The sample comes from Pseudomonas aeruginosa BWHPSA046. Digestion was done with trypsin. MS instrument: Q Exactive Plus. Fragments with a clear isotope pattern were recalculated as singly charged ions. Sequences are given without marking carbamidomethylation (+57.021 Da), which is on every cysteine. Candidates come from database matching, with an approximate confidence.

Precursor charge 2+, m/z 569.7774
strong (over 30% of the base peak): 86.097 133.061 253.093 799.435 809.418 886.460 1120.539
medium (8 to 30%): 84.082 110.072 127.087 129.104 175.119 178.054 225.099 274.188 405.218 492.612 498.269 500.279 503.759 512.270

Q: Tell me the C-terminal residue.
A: Arginine, i.e. R.

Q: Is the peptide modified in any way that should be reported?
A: No, there is none to report.

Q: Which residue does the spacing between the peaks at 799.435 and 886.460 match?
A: The spacing of 87.025 matches serine (S), whose residue mass is 87.032.

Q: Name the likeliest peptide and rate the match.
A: DHSGLEPEVR (prob. 0.99)

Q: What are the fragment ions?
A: Imm-L/I = 86.10 | Imm-H = 110.07 | y1 = 175.12 | a2 = 225.10 | b2 = 253.09 | y2 = 274.19 | y4 = 500.28 | y9-NH3++ = 503.76 | y9++ = 512.27 | y7 = 799.44 | y8 = 886.46